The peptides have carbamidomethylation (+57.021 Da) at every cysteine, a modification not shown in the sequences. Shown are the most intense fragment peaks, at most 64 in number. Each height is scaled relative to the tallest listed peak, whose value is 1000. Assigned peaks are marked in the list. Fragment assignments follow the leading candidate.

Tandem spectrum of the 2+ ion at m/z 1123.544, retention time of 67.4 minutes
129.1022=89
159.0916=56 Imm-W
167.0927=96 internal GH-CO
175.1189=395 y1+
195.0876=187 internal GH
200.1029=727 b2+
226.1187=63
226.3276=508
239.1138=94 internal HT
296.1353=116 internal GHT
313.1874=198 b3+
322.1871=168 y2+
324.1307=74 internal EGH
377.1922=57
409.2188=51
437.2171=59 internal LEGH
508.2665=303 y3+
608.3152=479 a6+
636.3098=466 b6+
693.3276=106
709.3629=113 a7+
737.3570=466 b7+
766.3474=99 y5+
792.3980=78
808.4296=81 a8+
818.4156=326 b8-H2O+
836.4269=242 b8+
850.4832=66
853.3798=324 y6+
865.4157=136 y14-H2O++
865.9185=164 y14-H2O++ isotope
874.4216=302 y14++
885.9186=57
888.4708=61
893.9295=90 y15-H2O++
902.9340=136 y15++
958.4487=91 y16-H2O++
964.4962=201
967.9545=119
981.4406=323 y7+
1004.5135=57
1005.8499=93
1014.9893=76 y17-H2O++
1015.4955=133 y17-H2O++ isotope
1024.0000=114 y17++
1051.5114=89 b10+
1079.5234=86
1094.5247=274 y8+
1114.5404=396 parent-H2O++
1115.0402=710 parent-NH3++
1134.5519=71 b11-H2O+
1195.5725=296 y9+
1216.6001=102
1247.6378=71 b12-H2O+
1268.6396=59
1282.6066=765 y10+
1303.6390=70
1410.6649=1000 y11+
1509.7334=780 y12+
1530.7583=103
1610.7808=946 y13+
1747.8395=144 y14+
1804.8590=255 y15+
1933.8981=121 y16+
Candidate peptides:
- AQLEGHTVQSTLQSEEWFR	0.99
Mods: none
Monoisotopic mass: 2245.0764 Da
Bonds covered: 16 of 18
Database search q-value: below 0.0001
Protein: Neurofilament heavy polypeptide (Nefh, P16884)
Residues: 272-290
Stretches of unproven order: A1-Q2

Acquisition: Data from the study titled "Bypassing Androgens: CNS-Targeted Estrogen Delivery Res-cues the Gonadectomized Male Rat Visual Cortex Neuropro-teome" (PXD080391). Sample: Rattus norvegicus. Sample details: strain: Brown Norway; material: visual cortex; treatment: orchiectomy. Protease for the digest: trypsin. The instrument in this experiment was Orbitrap Exploris 480.